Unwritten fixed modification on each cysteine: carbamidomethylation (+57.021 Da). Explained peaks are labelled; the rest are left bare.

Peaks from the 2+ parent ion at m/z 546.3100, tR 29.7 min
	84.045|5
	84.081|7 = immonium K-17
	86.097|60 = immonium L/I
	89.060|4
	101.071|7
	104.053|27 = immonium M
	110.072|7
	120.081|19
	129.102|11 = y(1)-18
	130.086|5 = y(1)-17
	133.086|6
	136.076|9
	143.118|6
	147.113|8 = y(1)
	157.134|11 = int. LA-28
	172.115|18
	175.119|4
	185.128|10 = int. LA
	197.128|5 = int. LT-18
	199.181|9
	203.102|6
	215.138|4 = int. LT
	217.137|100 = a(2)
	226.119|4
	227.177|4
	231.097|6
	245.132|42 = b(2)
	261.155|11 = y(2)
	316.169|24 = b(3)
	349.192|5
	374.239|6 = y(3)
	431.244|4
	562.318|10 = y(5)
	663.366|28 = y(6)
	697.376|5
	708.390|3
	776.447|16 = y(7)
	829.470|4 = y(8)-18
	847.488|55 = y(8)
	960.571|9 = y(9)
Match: MLALTSTLNK
Assignment confidence: 0.99
Formula: C47H86N12O15S | Precursor mass error: -0.2 ppm | Share of listed intensity explained: 78% | Cleavages seen: 8 of 9 | From protein: Protein OS-9 (OS9, Q13438) | Taxon: Homo sapiens | Neutral mass: 1090.605 Da | Residues the ladder does not order: S6-T7

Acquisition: In terms of species, the sample is from Homo sapiens. Experimental condition: run type: fraction series; strain: Hep3B; material: cells; health: hepatocellular carcinoma; method: Q Exactive, data-dependent LC-MS/MS; fraction: fraction 15. Precursors were fragmented using HCD.